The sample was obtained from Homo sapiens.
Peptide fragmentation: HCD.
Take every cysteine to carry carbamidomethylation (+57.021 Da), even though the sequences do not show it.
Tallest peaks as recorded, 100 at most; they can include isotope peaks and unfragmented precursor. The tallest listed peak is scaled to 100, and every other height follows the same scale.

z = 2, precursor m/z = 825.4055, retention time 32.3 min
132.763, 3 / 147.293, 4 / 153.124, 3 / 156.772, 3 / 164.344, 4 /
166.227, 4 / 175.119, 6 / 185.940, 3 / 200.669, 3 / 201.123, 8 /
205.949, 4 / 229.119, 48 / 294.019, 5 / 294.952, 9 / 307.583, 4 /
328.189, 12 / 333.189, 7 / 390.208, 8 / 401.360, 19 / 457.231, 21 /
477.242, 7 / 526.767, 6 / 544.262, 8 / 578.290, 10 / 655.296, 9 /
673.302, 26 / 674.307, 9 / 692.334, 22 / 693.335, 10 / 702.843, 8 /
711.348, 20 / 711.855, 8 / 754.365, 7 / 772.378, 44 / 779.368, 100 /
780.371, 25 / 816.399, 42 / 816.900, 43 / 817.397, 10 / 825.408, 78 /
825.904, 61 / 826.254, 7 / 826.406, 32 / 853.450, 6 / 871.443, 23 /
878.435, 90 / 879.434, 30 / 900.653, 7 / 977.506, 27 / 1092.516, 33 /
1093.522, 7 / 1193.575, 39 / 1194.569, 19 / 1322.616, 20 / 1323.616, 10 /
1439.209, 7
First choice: VEVETDVVSNTSGSAR
Confidence in the match: confident, 99%
Calculated mass: 1648.7904 Da; Precursor mass error: +3.7 ppm; Matched intensity: 90%; Protein: Exosome complex component RRP42 (EXOSC7, Q15024); Position in protein: 35-50; Precursor neutral mass: 1648.796 Da; Residues the ladder does not order: V1-E2, S14-A15
Fragment ions: 175.119 -> y1 | 201.123 -> a2 | 229.119 -> b2 | 328.189 -> b3 | 333.189 -> y3 | 390.208 -> y4 | 457.231 -> b4 | 477.242 -> y5 | 578.290 -> y6 | 655.296 -> b6-18 | 673.302 -> b6 | 674.307 -> b6 13C | 692.334 -> y7 | 693.335 -> y7 13C | 702.843 -> y14-17^2+ | 711.348 -> y14^2+ | 711.855 -> y14^2+ 13C | 754.365 -> b7-18 | 772.378 -> b7 | 779.368 -> y8 | 780.371 -> y8 13C | 816.399 -> parent-18^2+ | 816.900 -> parent-18^2+ 13C | 817.397 -> parent-18^2+ 13C2 | 825.408 -> parent^2+ | 825.904 -> parent^2+ 13C | 826.406 -> parent^2+ 13C2 | 871.443 -> b8 | 878.435 -> y9 | 879.434 -> y9 13C | 977.506 -> y10 | 1092.516 -> y11 | 1093.522 -> y11 13C | 1193.575 -> y12 | 1194.569 -> y12 13C | 1322.616 -> y13 | 1323.616 -> y13 13C